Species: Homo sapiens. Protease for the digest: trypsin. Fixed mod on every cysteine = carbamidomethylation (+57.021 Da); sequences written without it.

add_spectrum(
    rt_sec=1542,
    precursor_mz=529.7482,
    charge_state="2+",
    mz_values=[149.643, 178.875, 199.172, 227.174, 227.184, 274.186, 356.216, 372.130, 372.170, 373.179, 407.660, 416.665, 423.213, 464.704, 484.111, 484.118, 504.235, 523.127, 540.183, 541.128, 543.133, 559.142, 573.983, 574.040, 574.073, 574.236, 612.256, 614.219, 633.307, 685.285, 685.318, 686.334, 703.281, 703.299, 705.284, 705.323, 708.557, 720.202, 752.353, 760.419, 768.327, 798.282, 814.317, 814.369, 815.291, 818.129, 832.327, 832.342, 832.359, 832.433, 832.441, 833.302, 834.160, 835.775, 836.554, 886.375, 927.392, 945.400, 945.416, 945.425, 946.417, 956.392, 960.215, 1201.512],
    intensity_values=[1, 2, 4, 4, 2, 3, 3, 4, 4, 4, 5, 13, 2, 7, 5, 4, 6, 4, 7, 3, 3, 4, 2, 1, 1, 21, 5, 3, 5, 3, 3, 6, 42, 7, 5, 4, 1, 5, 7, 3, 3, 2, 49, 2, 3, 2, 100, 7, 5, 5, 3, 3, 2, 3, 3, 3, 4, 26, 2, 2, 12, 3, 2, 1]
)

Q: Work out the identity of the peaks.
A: b(2) = 227.174, y(2) = 274.186, b(3) = 356.216, y(6)-H2O++ = 407.660, y(6)++ = 416.665, int(EEY[Phospho]G) = 559.142, y(4) = 574.236, y(5) = 703.281, y(6)-H2O = 814.317, y(6)-NH3 = 815.291, y(6) = 832.327, y(7)-H2O = 927.392, y(7) = 945.400

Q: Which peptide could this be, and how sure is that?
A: LLEEY[Phospho]GVR (confidence 0.99)